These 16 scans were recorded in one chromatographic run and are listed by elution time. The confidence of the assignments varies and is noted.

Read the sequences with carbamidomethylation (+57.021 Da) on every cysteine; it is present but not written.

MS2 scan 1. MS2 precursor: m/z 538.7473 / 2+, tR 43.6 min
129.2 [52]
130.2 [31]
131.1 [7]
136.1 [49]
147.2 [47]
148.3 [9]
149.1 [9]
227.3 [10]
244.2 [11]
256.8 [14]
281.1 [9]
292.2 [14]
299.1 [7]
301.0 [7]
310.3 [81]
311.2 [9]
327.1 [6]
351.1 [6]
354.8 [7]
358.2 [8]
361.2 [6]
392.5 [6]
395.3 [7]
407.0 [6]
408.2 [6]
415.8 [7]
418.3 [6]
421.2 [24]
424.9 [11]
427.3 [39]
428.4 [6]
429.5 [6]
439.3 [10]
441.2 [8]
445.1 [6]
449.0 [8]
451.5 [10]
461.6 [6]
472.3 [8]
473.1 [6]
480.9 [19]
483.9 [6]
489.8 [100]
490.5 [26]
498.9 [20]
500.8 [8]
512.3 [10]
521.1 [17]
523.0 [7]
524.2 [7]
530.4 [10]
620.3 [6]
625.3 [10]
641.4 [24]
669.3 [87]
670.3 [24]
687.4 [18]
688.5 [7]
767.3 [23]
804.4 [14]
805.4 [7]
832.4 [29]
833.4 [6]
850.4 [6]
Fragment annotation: 147.2 y1, 310.3 y2, 439.3 y3, 244.2 b2, 358.2 b3, 767.3 b6, 129.2 y1-H2O, 292.2 y2-H2O, 421.2 y3-H2O, 227.3 b2-NH3, 427.3 b4-H3PO4, 620.3 b5-H2O, 669.3 b6-H3PO4, 832.4 b7-H3PO4, 489.8 p-H3PO4++, 136.1 imm. Y, 428.4 b4-H3PO4 iso1, 670.3 b6-H3PO4 iso1
Best candidate: SRNS[Phospho]IEYK - 95%
Modifications: phosphorylation on S4
Formula: C42H70N13O18P
Calculated mass: 1075.4699 Da
Precursor mass error: +9.4 ppm
Backbone bonds with an ion: 5 of 7
Neutral mass: 1075.480 Da
Order taken from the database: S1-R2, S4-I5

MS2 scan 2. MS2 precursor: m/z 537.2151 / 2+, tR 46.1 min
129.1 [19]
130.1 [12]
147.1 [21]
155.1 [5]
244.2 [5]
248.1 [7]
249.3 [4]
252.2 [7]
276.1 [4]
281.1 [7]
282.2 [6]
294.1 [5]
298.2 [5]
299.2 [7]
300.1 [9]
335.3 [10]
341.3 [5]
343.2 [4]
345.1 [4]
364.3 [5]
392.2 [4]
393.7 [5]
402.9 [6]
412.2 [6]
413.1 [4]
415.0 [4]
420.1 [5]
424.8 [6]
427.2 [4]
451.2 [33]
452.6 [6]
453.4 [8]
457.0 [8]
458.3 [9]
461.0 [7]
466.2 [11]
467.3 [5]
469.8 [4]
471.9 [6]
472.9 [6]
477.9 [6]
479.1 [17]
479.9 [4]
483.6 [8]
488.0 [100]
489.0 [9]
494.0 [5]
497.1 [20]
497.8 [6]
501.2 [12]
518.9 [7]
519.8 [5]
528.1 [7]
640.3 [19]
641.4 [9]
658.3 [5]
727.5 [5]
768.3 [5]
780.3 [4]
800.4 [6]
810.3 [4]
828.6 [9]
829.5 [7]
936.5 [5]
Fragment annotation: none
Best candidate: not identified
Neutral mass: 1072.416 Da

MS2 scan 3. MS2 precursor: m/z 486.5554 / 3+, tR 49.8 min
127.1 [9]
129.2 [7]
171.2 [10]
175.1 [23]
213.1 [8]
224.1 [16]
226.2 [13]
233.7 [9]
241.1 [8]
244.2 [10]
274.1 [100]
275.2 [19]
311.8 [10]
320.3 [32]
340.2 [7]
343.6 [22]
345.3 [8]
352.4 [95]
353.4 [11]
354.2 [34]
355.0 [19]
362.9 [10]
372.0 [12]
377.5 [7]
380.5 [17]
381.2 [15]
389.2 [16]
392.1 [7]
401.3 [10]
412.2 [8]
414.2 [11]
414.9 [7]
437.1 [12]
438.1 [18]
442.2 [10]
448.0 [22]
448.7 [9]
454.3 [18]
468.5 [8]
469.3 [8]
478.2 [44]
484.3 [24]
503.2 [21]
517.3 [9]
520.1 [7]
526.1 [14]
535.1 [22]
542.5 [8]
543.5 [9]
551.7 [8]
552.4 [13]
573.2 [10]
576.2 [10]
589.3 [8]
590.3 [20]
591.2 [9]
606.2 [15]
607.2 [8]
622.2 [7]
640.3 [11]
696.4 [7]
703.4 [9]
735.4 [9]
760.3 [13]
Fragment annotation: 175.1 y1, 274.1 y2, 389.2 y3, 503.2 y4, 590.3 y5, 703.4 y6, 352.4 y6++, 478.2 b8++, 535.1 b9++, 573.2 y5-NH3, 551.7 y10-H3PO4++, 241.1 b2-NH3, 591.2 y5 iso1
Best candidate: QESRSS[Phospho]LSNDVR - 40% or QES[Phospho]RSSLSNDVR - 35% or QESRS[Phospho]SLSNDVR - 25%
Neutral mass: 1456.644 Da

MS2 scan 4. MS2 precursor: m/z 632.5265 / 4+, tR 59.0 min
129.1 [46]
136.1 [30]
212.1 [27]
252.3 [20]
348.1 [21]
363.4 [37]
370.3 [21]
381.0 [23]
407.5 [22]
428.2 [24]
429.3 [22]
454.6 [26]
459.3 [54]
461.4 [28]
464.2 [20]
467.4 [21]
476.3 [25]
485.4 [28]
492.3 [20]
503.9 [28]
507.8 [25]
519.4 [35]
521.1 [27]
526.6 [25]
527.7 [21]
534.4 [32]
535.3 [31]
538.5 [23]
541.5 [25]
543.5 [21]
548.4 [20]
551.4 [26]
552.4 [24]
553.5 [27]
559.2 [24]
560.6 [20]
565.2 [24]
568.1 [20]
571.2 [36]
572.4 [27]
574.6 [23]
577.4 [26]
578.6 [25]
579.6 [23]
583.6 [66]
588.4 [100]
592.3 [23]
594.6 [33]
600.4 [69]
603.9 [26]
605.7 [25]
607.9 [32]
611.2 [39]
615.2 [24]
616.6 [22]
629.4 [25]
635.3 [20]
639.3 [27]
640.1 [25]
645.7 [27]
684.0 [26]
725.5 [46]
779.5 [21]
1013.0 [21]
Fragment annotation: 459.3 y4, 588.4 y5, 725.5 y6, 363.4 y6++, 485.4 b5-H3PO4, 607.9 p-H3PO4++++
Best candidate: KTS[Phospho]VSTNAENDHAS[Phospho]SLHEGNLR - 10% or KTS[Phospho]VSTNAENDHASS[Phospho]LHEGNLR - 10% or KTSVS[Phospho]TNAENDHAS[Phospho]SLHEGNLR - 10% or KTSVS[Phospho]TNAENDHASS[Phospho]LHEGNLR - 10%
Neutral mass: 2526.077 Da

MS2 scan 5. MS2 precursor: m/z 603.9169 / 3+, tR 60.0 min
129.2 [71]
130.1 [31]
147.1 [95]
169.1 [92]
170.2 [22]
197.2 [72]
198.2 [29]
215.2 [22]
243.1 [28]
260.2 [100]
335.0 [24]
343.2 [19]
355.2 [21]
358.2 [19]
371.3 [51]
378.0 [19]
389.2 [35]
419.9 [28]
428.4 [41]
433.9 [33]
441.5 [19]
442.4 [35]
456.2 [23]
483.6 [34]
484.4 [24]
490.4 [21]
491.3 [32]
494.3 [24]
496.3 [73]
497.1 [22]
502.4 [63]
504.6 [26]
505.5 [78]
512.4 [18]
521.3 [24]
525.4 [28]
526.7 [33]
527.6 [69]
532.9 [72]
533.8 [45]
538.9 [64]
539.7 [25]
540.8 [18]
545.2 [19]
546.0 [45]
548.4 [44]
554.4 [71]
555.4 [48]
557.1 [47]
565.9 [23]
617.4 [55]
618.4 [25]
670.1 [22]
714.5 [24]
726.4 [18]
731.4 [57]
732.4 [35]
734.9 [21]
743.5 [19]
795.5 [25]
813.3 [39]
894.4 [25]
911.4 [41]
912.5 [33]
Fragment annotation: 147.1 y1, 260.2 y2, 389.2 y3, 502.4 y4, 617.4 y5, 731.4 y6, 243.1 y2-NH3, 355.2 b3-NH3, 343.2 b6-H3PO4++, 491.3 b8-H3PO4++, 548.4 b9-H3PO4++, 129.2 y1-H2O or b2++, 618.4 y5 iso1, 732.4 y6 iso1
Best candidate: KKDES[Phospho]DS[Phospho]ENDIEIK - 98%
Modifications: phosphorylation on S5 and phosphorylation on S7
Formula: C67H114N18O36P2
Calculated mass: 1808.7118 Da
Precursor mass error: +9.4 ppm
Backbone bonds with an ion: 6 of 13
Neutral mass: 1808.729 Da
Order taken from the database: K1-E8

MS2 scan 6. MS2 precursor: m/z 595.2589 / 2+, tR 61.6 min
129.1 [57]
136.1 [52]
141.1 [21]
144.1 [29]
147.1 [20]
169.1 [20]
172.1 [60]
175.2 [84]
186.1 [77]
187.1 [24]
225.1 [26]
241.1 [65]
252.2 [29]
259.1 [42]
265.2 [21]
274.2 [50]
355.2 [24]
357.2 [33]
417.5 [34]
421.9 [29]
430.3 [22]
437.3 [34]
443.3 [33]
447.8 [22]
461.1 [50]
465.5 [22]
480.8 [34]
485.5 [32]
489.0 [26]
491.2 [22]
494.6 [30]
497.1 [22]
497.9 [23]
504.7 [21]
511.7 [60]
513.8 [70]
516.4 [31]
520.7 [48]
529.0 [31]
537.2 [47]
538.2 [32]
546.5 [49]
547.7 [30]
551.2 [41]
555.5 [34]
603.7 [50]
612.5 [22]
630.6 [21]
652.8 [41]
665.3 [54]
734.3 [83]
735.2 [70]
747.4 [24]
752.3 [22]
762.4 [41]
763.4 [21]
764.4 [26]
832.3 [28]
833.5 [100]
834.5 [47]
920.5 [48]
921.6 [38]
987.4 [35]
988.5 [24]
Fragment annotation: 175.2 y1, 274.2 y2, 437.3 y3, 551.2 y4, 665.3 y5, 832.3 y6, 172.1 b2, 259.1 b3, 734.3 y6-H3PO4, 833.5 y7-H3PO4, 920.5 y8-H3PO4, 241.1 b3-H2O, 144.1 a2, 497.1 a5, 546.5 p-H3PO4++, 136.1 imm. Y, 834.5 y7-H3PO4 iso1
Best candidate: NGSVS[Phospho]NNYVR - 98%
Modifications: phosphorylation on S5
Formula: C45H73N16O20P
Calculated mass: 1188.4925 Da
Precursor mass error: +9.1 ppm
Backbone bonds with an ion: 8 of 9
Neutral mass: 1188.503 Da
Order taken from the database: N1-G2

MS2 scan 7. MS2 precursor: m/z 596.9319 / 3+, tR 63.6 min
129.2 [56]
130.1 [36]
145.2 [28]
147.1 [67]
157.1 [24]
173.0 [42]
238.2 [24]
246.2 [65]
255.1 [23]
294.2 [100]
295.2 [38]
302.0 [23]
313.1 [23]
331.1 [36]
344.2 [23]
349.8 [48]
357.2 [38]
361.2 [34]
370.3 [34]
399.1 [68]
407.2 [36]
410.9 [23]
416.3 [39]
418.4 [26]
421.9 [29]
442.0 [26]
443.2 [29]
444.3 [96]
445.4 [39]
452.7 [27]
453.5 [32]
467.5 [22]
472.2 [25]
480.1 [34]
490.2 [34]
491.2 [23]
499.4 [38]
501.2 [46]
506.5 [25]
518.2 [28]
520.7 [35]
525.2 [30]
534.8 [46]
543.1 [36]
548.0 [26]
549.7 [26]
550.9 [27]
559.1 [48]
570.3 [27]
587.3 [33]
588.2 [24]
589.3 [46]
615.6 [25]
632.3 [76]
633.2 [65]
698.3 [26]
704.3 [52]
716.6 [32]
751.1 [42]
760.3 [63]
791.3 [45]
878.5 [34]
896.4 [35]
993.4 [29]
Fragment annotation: 147.1 y1, 246.2 y2, 361.2 y3, 490.2 y4, 589.3 y5, 704.3 y6, 791.3 y7, 878.5 y8, 993.4 y9, 331.1 b3, 444.3 b4, 501.2 b5, 543.1 b10++, 472.2 y4-H2O, 313.1 b3-H2O, 570.3 b6-H3PO4, 698.3 b7-H3PO4, 349.8 b7-H3PO4++, 407.2 b8-H3PO4++, 129.2 a1, 445.4 b4 iso1
Best candidate: RSSIGS[Phospho]QDSSDVEDVK - 85% or RSSIGSQDS[Phospho]SDVEDVK - 15%
Modifications: phosphorylation on S6
Formula: C67H114N21O34P
Calculated mass: 1787.7575 Da
Precursor mass error: +9.2 ppm
Backbone bonds with an ion: 12 of 15
Neutral mass: 1787.774 Da
Order taken from the database: R1-S3, S6-Q7

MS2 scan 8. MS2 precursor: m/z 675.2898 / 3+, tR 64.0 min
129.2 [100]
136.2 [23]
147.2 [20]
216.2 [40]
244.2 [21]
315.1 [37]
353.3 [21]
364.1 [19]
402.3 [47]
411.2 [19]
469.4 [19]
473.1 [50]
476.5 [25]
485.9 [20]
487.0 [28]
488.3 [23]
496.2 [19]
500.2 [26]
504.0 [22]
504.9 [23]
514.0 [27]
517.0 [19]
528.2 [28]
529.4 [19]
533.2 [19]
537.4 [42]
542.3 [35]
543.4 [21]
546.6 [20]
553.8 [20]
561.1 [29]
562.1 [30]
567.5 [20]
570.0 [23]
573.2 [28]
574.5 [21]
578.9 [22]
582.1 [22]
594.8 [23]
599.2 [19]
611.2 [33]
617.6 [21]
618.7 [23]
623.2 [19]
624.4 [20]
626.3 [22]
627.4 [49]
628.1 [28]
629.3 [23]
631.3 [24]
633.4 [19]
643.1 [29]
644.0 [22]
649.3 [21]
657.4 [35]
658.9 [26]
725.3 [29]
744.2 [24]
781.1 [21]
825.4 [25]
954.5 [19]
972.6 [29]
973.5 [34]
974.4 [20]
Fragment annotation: 500.2 y4, 825.4 y7, 216.2 b2, 972.6 b10, 487.0 b10++, 315.1 y3-H3PO4, 402.3 y4-H3PO4, 244.2 y2-H3PO4 or b5++, 954.5 y9-H3PO4 or b10-H2O
Best candidate: SKPSSPTATDINSS[Phospho]ASAS[Phospho]R - 45% or SKPSSPTATDINS[Phospho]SASAS[Phospho]R - 40% or SKPSSPTATDINS[Phospho]SAS[Phospho]ASR - 5%
Neutral mass: 2022.848 Da

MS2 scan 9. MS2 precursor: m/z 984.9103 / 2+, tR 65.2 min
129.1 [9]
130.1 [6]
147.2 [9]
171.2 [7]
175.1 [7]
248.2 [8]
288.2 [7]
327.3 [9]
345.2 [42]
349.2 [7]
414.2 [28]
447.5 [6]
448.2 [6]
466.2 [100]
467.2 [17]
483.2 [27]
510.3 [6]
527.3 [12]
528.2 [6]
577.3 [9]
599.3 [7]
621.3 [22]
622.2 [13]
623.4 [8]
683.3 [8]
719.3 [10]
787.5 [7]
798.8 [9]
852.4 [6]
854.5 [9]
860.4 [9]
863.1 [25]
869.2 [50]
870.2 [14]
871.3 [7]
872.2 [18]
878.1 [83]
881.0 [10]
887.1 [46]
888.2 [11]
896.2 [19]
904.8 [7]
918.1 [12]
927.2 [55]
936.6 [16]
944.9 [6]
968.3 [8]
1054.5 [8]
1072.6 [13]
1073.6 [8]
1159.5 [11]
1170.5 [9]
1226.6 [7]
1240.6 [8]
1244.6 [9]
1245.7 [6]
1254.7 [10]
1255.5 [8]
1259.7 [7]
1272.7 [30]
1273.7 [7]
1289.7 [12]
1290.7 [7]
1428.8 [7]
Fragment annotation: 147.2 y1, 248.2 y2, 345.2 y3, 599.3 y5, 968.3 b8, 1170.5 b10, 327.3 y3-H2O, 527.3 b5-H3PO4, 1072.6 b10-H3PO4, 1159.5 b11-H3PO4, 1240.6 b11-NH3, 1272.7 b12-H3PO4, 863.1 b16-H3PO4++, 129.1 a1 or y1-H2O, 414.2 b4-H3PO4 or y4-H3PO4, 1073.6 b10-H3PO4 iso1, 1273.7 b12-H3PO4 iso1
Best candidate: RS[Phospho]STINNDSDSLSS[Phospho]PTK - 40% or RSS[Phospho]TINNDSDSLSS[Phospho]PTK - 25% or RSST[Phospho]INNDSDSLSS[Phospho]PTK - 15% or RSSTINNDS[Phospho]DSLSS[Phospho]PTK - 10%
Neutral mass: 1967.806 Da

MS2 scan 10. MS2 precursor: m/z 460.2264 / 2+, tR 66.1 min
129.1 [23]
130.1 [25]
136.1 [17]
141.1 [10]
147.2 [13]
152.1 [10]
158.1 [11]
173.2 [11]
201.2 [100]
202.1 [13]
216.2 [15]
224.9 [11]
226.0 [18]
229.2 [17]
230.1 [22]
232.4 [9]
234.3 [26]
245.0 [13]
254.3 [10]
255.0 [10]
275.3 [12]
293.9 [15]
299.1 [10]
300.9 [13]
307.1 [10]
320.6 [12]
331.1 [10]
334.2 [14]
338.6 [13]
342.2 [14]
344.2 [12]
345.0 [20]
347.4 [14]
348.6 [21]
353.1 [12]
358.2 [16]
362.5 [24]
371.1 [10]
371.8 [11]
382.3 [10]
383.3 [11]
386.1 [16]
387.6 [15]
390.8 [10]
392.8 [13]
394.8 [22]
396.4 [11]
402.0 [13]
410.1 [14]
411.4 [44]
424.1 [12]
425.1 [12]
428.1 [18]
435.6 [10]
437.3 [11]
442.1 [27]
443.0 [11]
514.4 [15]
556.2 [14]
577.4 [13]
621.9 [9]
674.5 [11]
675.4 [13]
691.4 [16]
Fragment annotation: 147.2 y1, 234.3 y2, 347.4 y3, 577.4 y5, 691.4 y6, 229.2 b2, 129.1 y1-H2O, 556.2 b5-NH3, 201.2 a2
Best candidate: DLNDDLSK - 65%
Neutral mass: 918.438 Da

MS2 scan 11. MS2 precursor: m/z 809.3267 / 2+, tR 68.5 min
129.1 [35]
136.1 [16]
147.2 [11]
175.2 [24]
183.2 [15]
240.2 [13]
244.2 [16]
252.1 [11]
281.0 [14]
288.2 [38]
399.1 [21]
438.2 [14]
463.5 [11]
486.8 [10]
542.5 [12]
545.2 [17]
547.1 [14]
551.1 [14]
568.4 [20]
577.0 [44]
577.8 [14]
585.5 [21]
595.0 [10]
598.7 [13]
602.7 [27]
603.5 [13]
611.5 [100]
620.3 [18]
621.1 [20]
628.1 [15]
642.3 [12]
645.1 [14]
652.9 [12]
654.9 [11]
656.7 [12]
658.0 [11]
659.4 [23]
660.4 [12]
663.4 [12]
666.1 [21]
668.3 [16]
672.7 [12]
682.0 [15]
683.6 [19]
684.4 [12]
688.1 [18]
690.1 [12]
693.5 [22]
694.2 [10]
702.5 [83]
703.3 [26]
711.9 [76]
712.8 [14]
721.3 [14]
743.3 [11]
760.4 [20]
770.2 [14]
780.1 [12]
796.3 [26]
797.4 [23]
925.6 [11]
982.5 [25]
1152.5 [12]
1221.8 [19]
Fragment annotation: 175.2 y1, 288.2 y2, 545.2 y4, 659.4 y5, 796.3 y6, 925.6 y7, 463.5 y7++, 982.5 y8, 542.5 y9++, 281.0 b2, 642.3 y5-NH3, 1152.5 y10-H3PO4, 577.0 y10-H3PO4++, 183.2 b2-H3PO4, 760.4 p-H3PO4++, 660.4 y5 iso1
Best candidate: S[Phospho]LSS[Phospho]TGEHNQELR - 40% or S[Phospho]LS[Phospho]STGEHNQELR - 25% or S[Phospho]LSST[Phospho]GEHNQELR - 25% or SLS[Phospho]S[Phospho]TGEHNQELR - 5%
Neutral mass: 1616.639 Da

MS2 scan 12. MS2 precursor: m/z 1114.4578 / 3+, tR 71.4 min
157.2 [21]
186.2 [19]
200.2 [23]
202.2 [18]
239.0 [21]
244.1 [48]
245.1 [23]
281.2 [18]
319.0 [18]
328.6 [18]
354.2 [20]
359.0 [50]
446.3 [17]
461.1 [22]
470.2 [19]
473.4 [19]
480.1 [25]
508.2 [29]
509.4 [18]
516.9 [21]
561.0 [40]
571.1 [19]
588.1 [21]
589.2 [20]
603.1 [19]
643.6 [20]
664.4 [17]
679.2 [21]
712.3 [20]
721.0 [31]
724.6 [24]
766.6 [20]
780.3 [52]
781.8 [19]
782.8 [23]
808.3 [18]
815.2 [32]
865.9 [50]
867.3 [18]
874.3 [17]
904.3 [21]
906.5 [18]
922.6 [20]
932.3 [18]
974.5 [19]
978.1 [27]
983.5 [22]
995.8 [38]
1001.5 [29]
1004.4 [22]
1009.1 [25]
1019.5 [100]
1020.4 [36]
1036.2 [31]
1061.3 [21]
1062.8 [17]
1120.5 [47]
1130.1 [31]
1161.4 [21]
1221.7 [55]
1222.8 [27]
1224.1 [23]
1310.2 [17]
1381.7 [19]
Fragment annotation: 359.0 y3, 446.3 y4, 808.3 y8, 922.6 y9, 1019.5 y10, 1120.5 y11, 561.0 y11++, 1221.7 y12, 1062.8 y20++, 1061.3 b19++, 904.3 y9-H2O, 1001.5 y10-H2O, 1020.4 y10 iso1, 1222.8 y12 iso1
Best candidate: DANDNDTNENDDENISTNETTPNSTSSSPDK - 90%
Modifications: none
Formula: C127H197N39O67
Calculated mass: 3340.3207 Da
Precursor mass error: +9.2 ppm
Backbone bonds with an ion: 8 of 30
Neutral mass: 3340.352 Da
Order taken from the database: D1-D11, D12-E19, S24-S27, P29-K31

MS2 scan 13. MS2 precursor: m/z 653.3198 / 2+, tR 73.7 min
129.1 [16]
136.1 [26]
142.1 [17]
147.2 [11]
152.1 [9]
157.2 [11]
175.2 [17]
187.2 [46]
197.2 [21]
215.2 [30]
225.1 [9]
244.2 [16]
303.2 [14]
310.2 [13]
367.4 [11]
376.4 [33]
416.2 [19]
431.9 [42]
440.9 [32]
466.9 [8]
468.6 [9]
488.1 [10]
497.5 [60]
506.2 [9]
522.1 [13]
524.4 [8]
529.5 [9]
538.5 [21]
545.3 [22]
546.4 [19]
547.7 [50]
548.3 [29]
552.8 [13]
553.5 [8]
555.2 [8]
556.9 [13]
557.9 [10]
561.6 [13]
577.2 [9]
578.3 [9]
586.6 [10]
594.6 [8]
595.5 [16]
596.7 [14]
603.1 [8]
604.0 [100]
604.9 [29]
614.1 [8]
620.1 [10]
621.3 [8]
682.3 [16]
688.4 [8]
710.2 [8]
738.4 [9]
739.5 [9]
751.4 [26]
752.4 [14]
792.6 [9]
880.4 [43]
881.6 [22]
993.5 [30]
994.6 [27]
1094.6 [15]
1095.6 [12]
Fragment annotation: 175.2 y1, 303.2 y2, 416.2 y3, 545.3 y4, 682.3 y5, 215.2 b2, 157.2 y1-H2O, 751.4 y6-H3PO4, 376.4 y6-H3PO4++, 880.4 y7-H3PO4, 440.9 y7-H3PO4++, 993.5 y8-H3PO4, 497.5 y8-H3PO4++, 1094.6 y9-H3PO4, 547.7 y9-H3PO4++, 197.2 b2-H2O, 310.2 b3-H2O, 187.2 a2, 604.0 p-H3PO4++, 752.4 y6-H3PO4 iso1, 881.6 y7-H3PO4 iso1, 1095.6 y9-H3PO4 iso1
Best candidate: ITLES[Phospho]HEIQR - 99%
Modifications: phosphorylation on S5
Formula: C52H89N16O21P
Calculated mass: 1304.6126 Da
Precursor mass error: +9.5 ppm
Backbone bonds with an ion: 6 of 9
Neutral mass: 1304.625 Da
Order taken from the database: I1-T2, L3-S5

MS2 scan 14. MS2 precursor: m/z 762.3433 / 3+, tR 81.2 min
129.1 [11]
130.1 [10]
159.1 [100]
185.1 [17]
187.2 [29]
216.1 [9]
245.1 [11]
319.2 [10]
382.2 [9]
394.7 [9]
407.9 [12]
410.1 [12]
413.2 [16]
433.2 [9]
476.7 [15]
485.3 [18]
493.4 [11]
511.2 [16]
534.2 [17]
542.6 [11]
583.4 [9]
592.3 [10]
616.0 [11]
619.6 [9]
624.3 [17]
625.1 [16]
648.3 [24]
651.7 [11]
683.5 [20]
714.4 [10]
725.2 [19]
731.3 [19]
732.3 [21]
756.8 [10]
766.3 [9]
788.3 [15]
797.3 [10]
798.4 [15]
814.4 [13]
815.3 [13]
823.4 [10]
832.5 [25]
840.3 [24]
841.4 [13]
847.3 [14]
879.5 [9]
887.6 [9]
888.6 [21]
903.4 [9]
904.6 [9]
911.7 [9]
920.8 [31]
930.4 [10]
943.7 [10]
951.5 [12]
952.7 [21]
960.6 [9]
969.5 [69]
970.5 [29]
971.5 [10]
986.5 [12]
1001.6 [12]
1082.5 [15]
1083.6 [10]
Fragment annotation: 319.2 y3, 433.2 y4, 534.2 y5, 648.3 y6, 930.4 y8, 159.1 b2, 410.1 b4, 511.2 b5, 624.3 b6, 840.3 b8, 969.5 b9, 485.3 b9++, 1082.5 b10, 592.3 b11++, 129.1 y1-H2O, 731.3 y7-H3PO4, 832.5 y8-H3PO4, 903.4 y9-H3PO4, 583.4 b11-H2O++, 382.2 a4, 245.1 a3 or y2-NH3, 841.4 b8 iso1, 970.5 b9 iso1, 1083.6 b10 iso1
Best candidate: SANHTLTDELTTATT[Phospho]NTNGDK - 70% or SANHTLTDELTTAT[Phospho]TNTNGDK - 25%
Neutral mass: 2284.008 Da

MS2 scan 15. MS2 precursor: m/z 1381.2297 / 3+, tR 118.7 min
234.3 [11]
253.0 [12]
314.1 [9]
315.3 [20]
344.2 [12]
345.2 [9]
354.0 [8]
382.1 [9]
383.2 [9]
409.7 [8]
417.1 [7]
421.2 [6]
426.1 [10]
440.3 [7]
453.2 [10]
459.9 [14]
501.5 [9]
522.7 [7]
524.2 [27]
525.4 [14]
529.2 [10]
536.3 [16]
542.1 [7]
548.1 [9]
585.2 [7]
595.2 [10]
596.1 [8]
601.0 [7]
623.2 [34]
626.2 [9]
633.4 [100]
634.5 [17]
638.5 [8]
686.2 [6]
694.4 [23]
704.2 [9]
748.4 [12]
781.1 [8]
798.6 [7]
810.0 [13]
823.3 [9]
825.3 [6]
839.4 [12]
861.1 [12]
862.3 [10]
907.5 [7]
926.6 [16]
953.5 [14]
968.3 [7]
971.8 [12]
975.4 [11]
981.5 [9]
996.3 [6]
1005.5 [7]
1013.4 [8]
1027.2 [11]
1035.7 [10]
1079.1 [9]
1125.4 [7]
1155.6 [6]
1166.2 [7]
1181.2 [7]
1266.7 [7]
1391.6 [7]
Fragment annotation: 234.3 y2, 536.3 y5, 633.4 y6, 748.4 y7, 975.4 y9, 1391.6 y13, 253.0 b2, 382.1 b3, 453.2 b4, 524.2 b5, 623.2 b6, 694.4 b7, 981.5 b10, 344.2 y3-H2O, 953.5 a10, 634.5 y6 iso1
Best candidate: DHEAAVASVTAADNDDPMDIDDT[Phospho]DADTDAENLDPSSQSK - 50% or DHEAAVASVTAADNDDPMDIDDTDADT[Phospho]DAENLDPSSQSK - 20% or DHEAAVASVT[Phospho]AADNDDPMDIDDTDADTDAENLDPSSQSK - 10% or DHEAAVAS[Phospho]VTAADNDDPMDIDDTDADTDAENLDPSSQSK - 10%
Neutral mass: 4140.667 Da

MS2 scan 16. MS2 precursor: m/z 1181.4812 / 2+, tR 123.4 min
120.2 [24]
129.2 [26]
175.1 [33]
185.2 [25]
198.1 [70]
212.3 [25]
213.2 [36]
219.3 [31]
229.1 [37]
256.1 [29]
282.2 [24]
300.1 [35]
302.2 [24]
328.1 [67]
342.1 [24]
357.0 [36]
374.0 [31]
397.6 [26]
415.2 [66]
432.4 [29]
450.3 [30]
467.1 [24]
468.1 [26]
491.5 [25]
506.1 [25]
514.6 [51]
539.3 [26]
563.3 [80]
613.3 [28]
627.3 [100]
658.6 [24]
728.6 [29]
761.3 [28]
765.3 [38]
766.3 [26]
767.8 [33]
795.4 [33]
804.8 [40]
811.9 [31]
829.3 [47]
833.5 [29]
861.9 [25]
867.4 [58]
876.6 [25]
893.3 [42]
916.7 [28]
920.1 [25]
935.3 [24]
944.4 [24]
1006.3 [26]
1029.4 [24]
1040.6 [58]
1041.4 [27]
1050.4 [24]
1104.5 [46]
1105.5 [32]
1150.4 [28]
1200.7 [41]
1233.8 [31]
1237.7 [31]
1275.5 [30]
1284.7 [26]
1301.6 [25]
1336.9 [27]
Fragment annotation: 175.1 y1, 627.3 y5, 829.3 y7, 1104.5 y9, 944.4 b9, 1301.6 y11-H2O, 198.1 b3-H2O, 120.2 imm. F, 1105.5 y9 iso1
Best candidate: GSAFS[Phospho]PDDSVSQFQSDGFM[Oxidation]TR - 60% or GSAFSPDDS[Phospho]VSQFQSDGFM[Oxidation]TR - 15% or GSAFSPDDSVS[Phospho]QFQSDGFM[Oxidation]TR - 10% or GS[Phospho]AFSPDDSVSQFQSDGFM[Oxidation]TR - 5%
Neutral mass: 2360.948 Da

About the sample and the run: Origin (species): Saccharomyces cerevisiae. Proteins reduced/alkylated (TCEP, iodoacetamide), digested with LysC then trypsin, C18 desalted, phosphopeptides enriched with Ti(IV)-IMAC (flow-through kept for total protein); label-free LC-MS/MS on Orbitrap Fusion Lumos. Digestion: trypsin. Instrument: Orbitrap Fusion Lumos. MS2 resolution: low (0.5 m/z tolerance).